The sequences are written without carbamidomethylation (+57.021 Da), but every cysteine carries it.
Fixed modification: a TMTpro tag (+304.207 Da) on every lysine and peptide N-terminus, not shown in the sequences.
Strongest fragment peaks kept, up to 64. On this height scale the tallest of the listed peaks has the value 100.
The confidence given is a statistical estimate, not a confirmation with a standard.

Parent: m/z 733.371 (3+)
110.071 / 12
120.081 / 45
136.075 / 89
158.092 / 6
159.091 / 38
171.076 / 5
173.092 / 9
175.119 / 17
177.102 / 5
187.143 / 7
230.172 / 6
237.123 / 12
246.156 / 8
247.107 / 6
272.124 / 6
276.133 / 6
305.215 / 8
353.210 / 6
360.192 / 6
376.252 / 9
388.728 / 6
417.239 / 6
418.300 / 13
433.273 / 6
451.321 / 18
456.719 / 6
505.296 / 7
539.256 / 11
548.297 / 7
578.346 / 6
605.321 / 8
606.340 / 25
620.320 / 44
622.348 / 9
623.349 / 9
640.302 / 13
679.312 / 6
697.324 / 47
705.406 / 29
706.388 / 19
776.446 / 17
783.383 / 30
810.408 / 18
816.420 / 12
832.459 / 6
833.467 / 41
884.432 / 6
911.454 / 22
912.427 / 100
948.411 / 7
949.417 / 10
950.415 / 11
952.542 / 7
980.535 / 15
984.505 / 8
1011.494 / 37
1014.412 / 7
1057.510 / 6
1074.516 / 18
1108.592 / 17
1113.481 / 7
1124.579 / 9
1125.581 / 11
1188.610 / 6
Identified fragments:
mz,ion
175.119,y1
539.256,y5
640.302,y6
697.324,y7
810.408,y8
911.454,y9
1074.516,y10
376.252,b1
505.296,b2
620.320,b3
783.383,b4
912.427,b5
1011.494,b6
1124.579,b7
158.092,y1-17
679.312,y7-18
884.432,a5
136.075,imm(Y)
305.215,cleaved tag
1125.581,b7 isotope
Putative peptide: AEDYEVLYTIGTGSYGR
How sure: confident
Close rivals: n/a
Elemental formula: C92[13C]7H149N21[15N]2O33
Calculated mass: 2197.0864 Da
Share of listed intensity explained: 49%
Protein match: Serine/threonine-protein kinase Nek2 (NEK2, P51955)
Location: 5-21
Order not fixed by the main ion series: G13-G16

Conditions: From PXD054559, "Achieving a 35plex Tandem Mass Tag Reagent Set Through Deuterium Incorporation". Organism(s): Homo sapiens. Experimental condition: material: cells. Proteins were proteolysed with trypsin. Fragmented using HCD.